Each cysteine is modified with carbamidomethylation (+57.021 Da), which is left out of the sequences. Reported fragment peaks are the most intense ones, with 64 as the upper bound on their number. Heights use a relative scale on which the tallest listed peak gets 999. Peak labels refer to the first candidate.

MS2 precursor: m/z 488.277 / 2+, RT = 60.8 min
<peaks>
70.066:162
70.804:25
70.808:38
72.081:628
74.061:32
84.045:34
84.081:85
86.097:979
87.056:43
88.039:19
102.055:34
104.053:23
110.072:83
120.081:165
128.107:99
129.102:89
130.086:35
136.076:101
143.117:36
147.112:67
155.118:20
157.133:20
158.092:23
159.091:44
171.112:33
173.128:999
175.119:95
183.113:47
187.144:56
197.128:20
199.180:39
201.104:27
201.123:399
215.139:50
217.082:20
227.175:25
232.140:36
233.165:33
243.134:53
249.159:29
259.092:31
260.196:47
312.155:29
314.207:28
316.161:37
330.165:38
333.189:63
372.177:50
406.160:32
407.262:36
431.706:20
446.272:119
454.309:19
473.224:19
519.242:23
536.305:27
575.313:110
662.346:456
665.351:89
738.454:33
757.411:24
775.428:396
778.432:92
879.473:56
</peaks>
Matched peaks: 175.119 y1 +R, 232.140 y2 +G, 333.189 y3 +T, 446.272 y4 +L, 575.313 y5 +E, 662.346 y6 +S, 775.428 y7 +L, 201.123 b2 +SI, 314.207 b3 +L, 158.092 y1-NH3, 316.161 y3-NH3, 183.113 b2-H2O, 173.128 a2, 187.144 LT-CO internal, 197.128 LT-H2O internal, 199.180 IL-CO internal, 215.139 LT internal, 217.082 SE internal, 227.175 IL internal, 243.134 EL internal, 312.155 LSE-H2O internal, 330.165 LSE internal, 74.061 imm(T), 84.045 imm(E-H2O), 86.097 imm(L/I), 102.055 imm(E)
Candidate: SILSELTGR
Assignment confidence: secure, 99%
Mods: none
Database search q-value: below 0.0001
Species: Ovis aries
Order not fixed by the main ion series: S1-I2

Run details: The sample was obtained from Ovis aries. Experimental condition: strain: hair sheep. Protease for the digest: trypsin. Instrument: Q Exactive Plus.